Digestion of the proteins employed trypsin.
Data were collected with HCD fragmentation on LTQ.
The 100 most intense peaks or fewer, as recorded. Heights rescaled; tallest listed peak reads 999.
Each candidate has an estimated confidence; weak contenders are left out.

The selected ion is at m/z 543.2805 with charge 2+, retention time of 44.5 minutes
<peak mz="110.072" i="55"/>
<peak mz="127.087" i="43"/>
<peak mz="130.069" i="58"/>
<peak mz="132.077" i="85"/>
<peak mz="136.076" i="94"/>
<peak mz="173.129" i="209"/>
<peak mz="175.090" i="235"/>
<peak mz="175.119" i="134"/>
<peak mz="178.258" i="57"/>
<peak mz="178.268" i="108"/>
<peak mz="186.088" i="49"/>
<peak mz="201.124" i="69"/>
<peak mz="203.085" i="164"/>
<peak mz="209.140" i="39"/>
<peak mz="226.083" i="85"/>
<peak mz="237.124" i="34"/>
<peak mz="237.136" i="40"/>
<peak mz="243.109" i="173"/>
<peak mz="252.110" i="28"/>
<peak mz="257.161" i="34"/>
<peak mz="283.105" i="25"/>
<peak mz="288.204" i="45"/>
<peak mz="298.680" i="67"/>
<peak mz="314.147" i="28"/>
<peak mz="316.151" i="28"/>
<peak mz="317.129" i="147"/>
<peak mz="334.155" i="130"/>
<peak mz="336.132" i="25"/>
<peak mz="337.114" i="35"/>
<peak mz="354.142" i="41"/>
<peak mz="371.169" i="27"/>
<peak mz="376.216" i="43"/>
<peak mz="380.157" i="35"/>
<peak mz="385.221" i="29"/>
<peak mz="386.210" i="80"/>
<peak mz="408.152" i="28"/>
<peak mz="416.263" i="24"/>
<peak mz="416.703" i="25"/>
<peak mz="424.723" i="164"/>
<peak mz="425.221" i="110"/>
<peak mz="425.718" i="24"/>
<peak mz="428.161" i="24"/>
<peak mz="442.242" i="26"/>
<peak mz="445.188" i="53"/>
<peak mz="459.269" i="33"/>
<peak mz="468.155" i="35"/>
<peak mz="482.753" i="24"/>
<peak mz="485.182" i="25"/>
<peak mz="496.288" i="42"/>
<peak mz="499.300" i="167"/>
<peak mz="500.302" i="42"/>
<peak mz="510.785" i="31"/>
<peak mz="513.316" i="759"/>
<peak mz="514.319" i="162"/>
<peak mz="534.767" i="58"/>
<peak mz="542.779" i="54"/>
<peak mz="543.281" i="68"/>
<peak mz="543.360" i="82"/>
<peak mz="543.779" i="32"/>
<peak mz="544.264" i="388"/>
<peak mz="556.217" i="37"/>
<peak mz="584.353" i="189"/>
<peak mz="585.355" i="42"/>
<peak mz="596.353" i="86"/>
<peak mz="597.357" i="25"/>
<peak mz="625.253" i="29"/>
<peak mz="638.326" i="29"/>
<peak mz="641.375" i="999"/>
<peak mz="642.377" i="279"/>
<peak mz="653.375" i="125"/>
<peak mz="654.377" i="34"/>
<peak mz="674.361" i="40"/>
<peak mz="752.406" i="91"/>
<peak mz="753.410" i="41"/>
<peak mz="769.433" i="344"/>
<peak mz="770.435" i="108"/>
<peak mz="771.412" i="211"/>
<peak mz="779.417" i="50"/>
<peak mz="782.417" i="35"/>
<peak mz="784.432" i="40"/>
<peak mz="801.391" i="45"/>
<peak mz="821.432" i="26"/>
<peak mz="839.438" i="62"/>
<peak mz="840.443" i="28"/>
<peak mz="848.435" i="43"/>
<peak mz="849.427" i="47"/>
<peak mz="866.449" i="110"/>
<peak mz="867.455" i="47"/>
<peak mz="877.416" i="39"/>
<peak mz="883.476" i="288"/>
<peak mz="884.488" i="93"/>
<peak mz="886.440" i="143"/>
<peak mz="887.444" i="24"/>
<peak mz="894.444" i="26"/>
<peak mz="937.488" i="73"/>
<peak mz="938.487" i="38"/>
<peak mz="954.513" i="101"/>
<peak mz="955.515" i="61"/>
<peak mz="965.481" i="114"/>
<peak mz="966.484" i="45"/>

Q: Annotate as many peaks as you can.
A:
175.090,a2
175.119,y1
186.088,internal AN
203.085,b2
243.109,internal NQ
288.204,y2
314.147,internal ANQ
317.129,b3
371.169,internal ANQG
385.221,y7++
416.263,y3
428.161,b4-NH3
442.242,y8++
445.188,b4
485.182,b5-NH3
496.288,y4-NH3
513.316,y4
514.319,y4 M+1
534.767,parent-NH3++
543.281,parent++
543.779,parent++ M+1
556.217,b6-NH3
584.353,y5
585.355,y5 M+1
641.375,y6
642.377,y6 M+1
752.406,y7-NH3
753.410,y7-NH3 M+1
769.433,y7
770.435,y7 M+1
866.449,y8-NH3
867.455,y8-NH3 M+1
883.476,y8
937.488,y9-NH3
938.487,y9-NH3 M+1
954.513,y9
955.515,y9 M+1

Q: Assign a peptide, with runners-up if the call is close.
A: MANQGAPQLR (prob. 0.99)
Likely interfering peptide: TVDPSQAVNR (2+, m/z 543.78): b2 201.124, b3 316.151, y4 459.269, y6 674.361, y7 771.412, y8 886.440